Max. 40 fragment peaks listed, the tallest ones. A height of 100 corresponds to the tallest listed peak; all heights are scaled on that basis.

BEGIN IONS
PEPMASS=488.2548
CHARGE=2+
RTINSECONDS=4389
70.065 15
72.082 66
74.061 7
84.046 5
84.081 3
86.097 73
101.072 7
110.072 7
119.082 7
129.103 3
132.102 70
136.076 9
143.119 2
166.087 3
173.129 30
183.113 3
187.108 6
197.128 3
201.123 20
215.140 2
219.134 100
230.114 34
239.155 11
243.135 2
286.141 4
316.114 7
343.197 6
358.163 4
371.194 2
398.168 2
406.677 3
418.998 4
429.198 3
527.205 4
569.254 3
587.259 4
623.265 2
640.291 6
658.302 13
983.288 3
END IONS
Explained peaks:
  219.134 y2
  86.097 immonium L/I
  132.102 y1
  72.082 immonium V
  230.114 b2
  201.123 y2-18
  658.302 b6
  316.114 EDA internal
  74.061 a1
  101.072 immonium Q
  343.197 b3
  640.291 b6-18
  187.108 VS internal
  84.046 immonium E-18
  358.163 IED internal
  587.259 b5
  286.141 DAV internal
  569.254 b5-18
  429.198 IEDA internal
  215.140 IE-28 internal
  243.135 IE internal
  371.194 QIE internal
Best hit: TQIEDAVSL [0.99]
Formula: C41H70N10O17; Monoisotopic mass: 974.4920 Da; Precursor mass error: +3.1 ppm; Organism: Homo sapiens; Observed mass: 974.495 Da

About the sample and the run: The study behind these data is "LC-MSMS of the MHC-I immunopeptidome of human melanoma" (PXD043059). The biological source of the sample is Homo sapiens. Conditions of this sample: extract: MHC class I immunoprecipitated peptides. Protease treatment was omitted before the peptides were measured. The peptides were measured on orbitrap.